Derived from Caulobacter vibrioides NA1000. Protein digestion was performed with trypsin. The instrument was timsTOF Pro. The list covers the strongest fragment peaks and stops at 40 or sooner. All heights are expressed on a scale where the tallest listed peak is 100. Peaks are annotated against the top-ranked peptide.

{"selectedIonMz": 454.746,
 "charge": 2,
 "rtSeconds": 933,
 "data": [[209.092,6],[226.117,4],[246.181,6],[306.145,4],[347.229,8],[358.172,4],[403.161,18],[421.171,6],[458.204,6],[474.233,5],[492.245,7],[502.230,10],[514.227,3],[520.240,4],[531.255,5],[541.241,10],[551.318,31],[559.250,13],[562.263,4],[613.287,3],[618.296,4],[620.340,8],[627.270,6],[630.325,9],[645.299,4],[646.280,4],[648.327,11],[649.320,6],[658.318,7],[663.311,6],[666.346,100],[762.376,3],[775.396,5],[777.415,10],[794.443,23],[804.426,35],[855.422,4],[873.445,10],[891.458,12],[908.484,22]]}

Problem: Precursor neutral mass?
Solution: Computed: 907.477 Da. Method: (m/z − 1.00728) × 2.

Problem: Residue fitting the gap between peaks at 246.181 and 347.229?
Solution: Delta = 101.048; match: threonine (T) (residue mass 101.048).

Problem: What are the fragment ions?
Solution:
* 226.117 = b_2-H2O
* 246.181 = y_2
* 347.229 = y_3
* 358.172 = b_3
* 551.318 = y_5
* 562.263 = b_5
* 645.299 = b_6-H2O
* 646.280 = b_6-NH3
* 663.311 = b_6
* 762.376 = b_7
* 908.484 = parent

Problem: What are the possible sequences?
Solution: DKNGFTVK (near certain, 98%)